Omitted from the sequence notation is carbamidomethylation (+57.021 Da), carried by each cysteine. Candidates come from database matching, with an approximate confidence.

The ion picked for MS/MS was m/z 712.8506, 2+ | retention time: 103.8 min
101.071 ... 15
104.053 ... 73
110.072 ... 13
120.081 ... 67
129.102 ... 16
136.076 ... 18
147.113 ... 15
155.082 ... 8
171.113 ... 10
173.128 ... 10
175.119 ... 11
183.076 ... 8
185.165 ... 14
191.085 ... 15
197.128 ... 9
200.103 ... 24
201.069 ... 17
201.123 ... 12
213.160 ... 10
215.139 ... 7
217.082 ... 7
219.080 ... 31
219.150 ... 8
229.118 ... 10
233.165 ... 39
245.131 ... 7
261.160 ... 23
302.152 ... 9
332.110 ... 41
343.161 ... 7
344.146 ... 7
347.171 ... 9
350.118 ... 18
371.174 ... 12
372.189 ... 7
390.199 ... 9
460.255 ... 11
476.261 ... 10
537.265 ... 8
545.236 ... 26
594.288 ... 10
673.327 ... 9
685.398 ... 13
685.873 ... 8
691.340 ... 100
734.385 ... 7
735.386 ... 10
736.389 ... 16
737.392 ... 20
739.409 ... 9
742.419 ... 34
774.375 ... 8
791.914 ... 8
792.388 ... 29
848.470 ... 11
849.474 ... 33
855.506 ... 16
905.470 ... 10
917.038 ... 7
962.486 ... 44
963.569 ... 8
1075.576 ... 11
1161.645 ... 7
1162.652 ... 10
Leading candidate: MSMLGLTPGFQDK - secure, 99%
Modifications: none
Chemical formula: C62H101N15O19S2
Calculated mass: 1423.6840 Da
Precursor error: +1.9 ppm
Cleavages seen: 10 of 12
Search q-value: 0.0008
Neutral mass: 1423.687 Da
Specificity: one end was not made by the enzyme
Residues whose order the peaks leave open: M1-S2, Q11-D12
Identified fragments:
691.340  y6
104.053  Imm-M
120.081  Imm-F
962.486  y9
332.110  b3-H2O
219.080  b2
792.388  y7
545.236  internal-PGFQD
350.118  b3
201.069  b2-H2O
129.102  y1-H2O
101.071  Imm-Q
191.085  a2
147.113  y1
1075.576  y10
171.113  internal-LG
905.470  y8
594.288  y5
302.152  internal-MLG
390.199  y3
673.327  y6-H2O
197.128  internal-LT-H2O
155.082  internal-PG
774.375  y7-H2O
537.265  y4
372.189  y3-H2O
245.131  internal-ML
215.139  internal-LT

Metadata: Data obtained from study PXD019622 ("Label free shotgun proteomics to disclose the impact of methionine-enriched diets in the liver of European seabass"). The sample analysed here came from Dicentrarchus labrax. The sample: material: liver; time: 85 days of feeding. The proteins were cleaved with trypsin. Note that the instrument was Q Exactive.